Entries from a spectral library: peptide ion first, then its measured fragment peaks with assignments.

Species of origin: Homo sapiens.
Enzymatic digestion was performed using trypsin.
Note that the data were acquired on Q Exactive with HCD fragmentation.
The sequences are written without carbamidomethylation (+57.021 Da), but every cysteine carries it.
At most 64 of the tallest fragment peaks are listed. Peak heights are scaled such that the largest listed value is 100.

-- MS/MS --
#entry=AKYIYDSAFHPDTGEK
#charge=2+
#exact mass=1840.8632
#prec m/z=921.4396
m/z	RelativeIntensity	label
646.302	100.0	y6
129.102	67.6	y1-H2O
1366.589	67.5	y12
200.139	47.8	b2
363.202	42.7	b3
1203.525	35.8	y11
1088.498	31.3	y10
434.222	29.5	y4
783.361	26.8	y7
1479.672	25.9	y13
433.244	25.3
249.159	21.8	internal-YI-CO
1196.571	21.4	b10
345.192	19.9	b3-H2O
476.286	19.4	b4
320.160	18.9
930.429	17.8	y8
1642.736	15.6	y14
821.870	13.1	y14++
277.154	12.8	internal-YI
136.075	12.7	imm Y
1001.467	12.3	y9
448.291	12.0	a4
721.292	9.5
765.351	8.8	y7-H2O
912.435	8.6
333.177	8.0	y3
1348.578	7.6	y12-H2O
405.249	7.5	internal-KYI
1168.580	7.5	a10
754.375	7.2	b6
628.292	7.2	y6-H2O
683.798	7.1	y12++
549.250	7.0	y5
997.438	6.3
834.376	6.2
639.348	6.1	b5
1408.650	6.0	b12
500.198	5.6	internal-PDTGE
147.112	5.6	y1
346.175	5.5	b3-NH3
110.071	5.3	imm H
247.144	5.3
1059.513	5.1	b9
596.307	5.1
740.339	5.1	y13++
183.113	4.9	b2-NH3
611.354	4.5	a5
885.920	4.4	y15++
568.312	4.2	internal-KYIY
1220.481	4.0
693.297	4.0
1185.513	3.9	y11-H2O
933.371	3.7
335.207	3.6	a3
318.181	3.4
459.258	3.4	b4-NH3
558.229	3.3
130.086	3.3	y1-NH3
302.149	3.2
655.278	3.1
1238.487	3.0
555.245	3.0	internal-YIYD
440.217	2.9	internal-YIY
Confidence in the match: firm, 99%

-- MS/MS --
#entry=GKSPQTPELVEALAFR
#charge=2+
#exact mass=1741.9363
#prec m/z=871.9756
m/z	RelativeIntensity	label
1144.633	100.0	y10
1245.680	31.0	y11
129.102	30.8
1470.790	22.8	y13
173.128	21.7
735.898	17.7	y13++
136.075	16.5
226.118	16.2	internal-PQ
327.165	14.9	internal-PQT
186.123	13.2	b2
724.391	12.5
1284.584	12.1
201.123	10.7
997.475	10.2
175.119	9.1	y1
805.453	9.1	y7
120.081	8.5	imm F
706.387	8.4	y6
918.539	7.8	y8
1068.512	7.7
414.197	7.6	internal-SPQT
273.155	7.4	b3
727.391	7.2	y13-NH3++
982.411	7.1
101.071	7.1	imm Q
577.344	7.0	y5
599.313	6.8	b6
862.967	6.7	p-H2O++
1557.828	6.5	y14
779.413	6.4	y14++
614.339	6.2	y11-H2O++
1373.747	6.1	y12
908.506	6.0
147.112	5.9
733.382	5.9
329.181	5.7
255.144	5.7	b3-H2O
983.516	5.6
982.522	5.3
276.168	5.2
127.179	5.1
581.301	5.1	b6-H2O
770.411	5.1	y14-H2O++
185.092	5.0	internal-SP
1047.583	4.9	y9
726.895	4.9	y13-H2O++
102.055	4.8	imm E
183.149	4.7
200.139	4.7
110.071	4.7
492.257	4.5
295.139	4.5	internal-SPQ-H2O
1197.551	4.4
846.468	4.4
491.757	4.2
1107.558	4.2
936.971	4.2
605.291	4.2
288.202	4.1
399.223	4.0
138.055	3.9
1128.599	3.9
313.150	3.8	internal-SPQ
572.821	3.8	y10++
Confidence in the match: firm, 99%

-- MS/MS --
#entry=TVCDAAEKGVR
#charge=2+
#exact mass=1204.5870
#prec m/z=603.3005
m/z	RelativeIntensity	label
1005.475	100.0	y9
173.128	82.4	a2
503.241	56.4	y9++
845.444	34.8	y8
730.418	31.5	y7
129.102	23.6
659.382	20.2	y6
201.123	18.6	b2
133.043	16.8	imm C(cam)
585.281	13.6
248.160	13.1
588.345	13.0	y5
459.303	12.9	y4
276.065	11.1	internal-CD
147.113	10.7
230.113	10.6
344.200	10.1
502.250	9.8
343.196	9.5
552.776	9.4	y10++
175.119	9.4	y1
559.271	9.2
276.155	8.8
585.364	8.3
457.191	7.9
331.208	7.5	y3
243.133	7.4
347.101	7.3	internal-CDA
361.244	7.0
494.728	6.7	y9-NH3++
258.144	6.4	internal-EK
387.187	5.8
510.253	5.7
199.107	5.6
374.283	5.5
130.086	5.3
988.456	5.2	y9-NH3
110.071	5.2
539.264	5.1
244.165	5.1
101.071	5.0
987.460	5.0	y9-H2O
405.199	4.6
365.714	4.4	y7++
328.150	4.4
1019.491	4.1
171.112	4.0
594.295	3.9	p-H2O++
215.138	3.8
128.107	3.8
303.875	3.6
111.717	3.4
240.134	3.4	internal-EK-H2O
260.196	3.3
494.235	3.3	y9-H2O++
423.226	3.3	y8++
310.139	3.3
230.149	3.2	internal-EK-CO
356.216	3.2
120.081	3.1
227.102	2.9
373.279	2.8
713.398	2.8	y7-NH3
361.153	2.7	b3
Confidence in the match: firm, 99%

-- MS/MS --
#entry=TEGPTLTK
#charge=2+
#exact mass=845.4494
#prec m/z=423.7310
m/z	RelativeIntensity	label
616.365	100.0	y6
589.366	95.4
203.103	95.3	a2
414.731	78.6	p-H2O++
175.119	52.8
488.318	52.0
387.271	47.2
274.187	38.8
129.102	37.3	y1-H2O
231.098	33.7	b2
732.421	31.9
212.103	30.3
136.076	29.2
373.208	28.7	y7++
661.384	27.1
147.113	25.9	y1
120.081	25.2
185.092	24.4
140.070	23.3
248.160	19.8	y2
104.053	19.8
168.065	19.3
130.086	19.0	y1-NH3
213.087	18.9	b2-H2O
256.129	18.3	internal-GPT
718.408	17.4
405.727	16.9
240.097	16.6
101.071	15.9
745.406	15.7	y7
559.345	15.4	y5
195.076	15.0
110.072	13.9
361.244	13.2	y3
167.081	13.0
277.176	12.5
157.133	12.3
241.082	11.5
197.164	11.4
407.155	10.6
341.218	10.4
102.055	10.2	imm E
158.092	10.2
598.355	9.6	y6-H2O
230.113	9.3
397.214	9.3
401.748	9.2
727.399	9.2	y7-H2O
159.076	9.0
462.292	8.9	y4
660.384	8.9
587.302	8.6
452.249	8.6
149.074	8.5
238.119	8.0	internal-GPT-H2O
129.066	7.9
731.418	7.8
621.275	7.6
342.129	7.1
571.356	6.7
555.276	6.7
257.160	6.5
227.102	6.4
698.337	6.4
Confidence in the match: firm, 99%

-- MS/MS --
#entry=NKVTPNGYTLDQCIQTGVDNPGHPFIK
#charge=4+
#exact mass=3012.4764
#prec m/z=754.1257
m/z	RelativeIntensity	label
504.317	100.0	y4
795.449	79.2	y7
136.075	66.5	imm Y
443.260	59.6	b4
1281.656	45.6	y12
1024.518	42.7	y9
1180.612	38.2	y11
711.377	37.3	b7
909.490	28.9	y8
129.102	24.9	y1-H2O
874.439	24.8	b8
696.851	23.4	y13-NH3++
975.485	23.2	b9
243.144	22.9	b2
957.477	22.0	b9-H2O
342.213	21.9	b3
1392.693	20.1	y13-NH3
404.123	19.8	internal-DQC
246.127	19.4	internal-CI-CO
226.118	19.1	b2-NH3
1409.711	18.3	y13
841.917	18.3	y15++
996.485	16.6
963.458	16.3	y17++
187.144	15.4
761.344	14.6
398.228	14.5	y7++
133.043	14.4	imm C(cam)
897.437	13.6	y16-NH3++
244.092	13.3	internal-DQ
212.102	13.2	internal-PN
641.324	12.7
402.180	12.6	internal-QCI
147.113	12.5	y1
995.981	12.3
356.192	11.9	b7++
171.112	11.9
696.356	11.9	y13-H2O++
1123.585	11.7	y10
761.902	11.4	y14++
313.114	11.2
209.092	11.1
1203.601	10.9	b11
101.071	10.8	imm Q
698.398	10.7	y6
517.207	10.7	internal-LDQC
889.386	10.4
274.122	10.2	internal-CI
425.250	10.1	b4-H2O
260.197	9.8	y2
479.242	9.7	b9-H2O++
242.149	9.4	internal-IQ
426.197	9.3	internal-VDNP
778.346	9.3
1088.572	9.2	b10
269.124	9.1	internal-PNG
1070.533	8.9	y19++
641.386	8.6
590.809	8.4	y11++
387.165	8.3
705.358	8.2	y13++
245.128	8.0	internal-PF
341.181	7.9
641.833	7.9
Confidence in the match: firm, 99%